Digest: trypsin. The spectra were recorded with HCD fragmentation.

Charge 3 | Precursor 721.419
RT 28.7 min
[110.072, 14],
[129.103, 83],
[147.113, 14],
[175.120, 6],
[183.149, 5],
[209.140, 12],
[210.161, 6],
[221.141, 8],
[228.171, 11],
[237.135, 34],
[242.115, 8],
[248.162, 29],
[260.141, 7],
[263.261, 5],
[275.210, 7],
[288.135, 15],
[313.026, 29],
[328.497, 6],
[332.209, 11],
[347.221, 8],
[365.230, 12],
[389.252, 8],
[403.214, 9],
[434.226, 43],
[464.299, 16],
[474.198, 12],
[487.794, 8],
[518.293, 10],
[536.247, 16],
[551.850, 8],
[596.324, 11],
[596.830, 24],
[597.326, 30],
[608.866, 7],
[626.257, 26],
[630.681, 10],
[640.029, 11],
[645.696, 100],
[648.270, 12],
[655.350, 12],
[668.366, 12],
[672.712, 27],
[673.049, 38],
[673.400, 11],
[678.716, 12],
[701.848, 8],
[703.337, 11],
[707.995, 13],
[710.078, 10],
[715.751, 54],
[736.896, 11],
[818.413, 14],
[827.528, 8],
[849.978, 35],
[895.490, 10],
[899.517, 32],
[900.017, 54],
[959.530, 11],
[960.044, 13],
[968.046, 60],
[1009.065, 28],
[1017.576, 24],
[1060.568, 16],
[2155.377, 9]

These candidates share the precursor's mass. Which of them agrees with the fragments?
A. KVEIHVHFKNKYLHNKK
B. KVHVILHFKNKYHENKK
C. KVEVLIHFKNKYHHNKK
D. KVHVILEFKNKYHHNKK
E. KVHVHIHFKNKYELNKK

Option B. Per candidate, the matched b and y ions number 6 for A, 20 for B, 6 for C, 11 for D and 10 for E.

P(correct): 99%
Ion assignments: immonium H = 110.072, y1-H2O = 129.103, y1 = 147.113, b2-H2O = 210.161, b2 = 228.171, y2 = 275.210, b3-H2O = 347.221, b3 = 365.230, y3 = 389.252, b4 = 464.299, b8²⁺ = 487.794, y4 = 518.293, b9²⁺ = 551.850, b10²⁺ = 608.866, y15³⁺ = 645.696, y5 = 655.350, y10²⁺ = 668.366, y16³⁺ = 678.716, precursor-NH3³⁺ = 715.751, y11²⁺ = 736.896, y6 = 818.413, b7 = 827.528, y13²⁺ = 849.978, y14²⁺ = 899.517, y14²⁺ iso1 = 900.017, y15-NH3²⁺ = 959.530, y15²⁺ = 968.046, y16-NH3²⁺ = 1009.065, y16²⁺ = 1017.576, y8 = 1060.568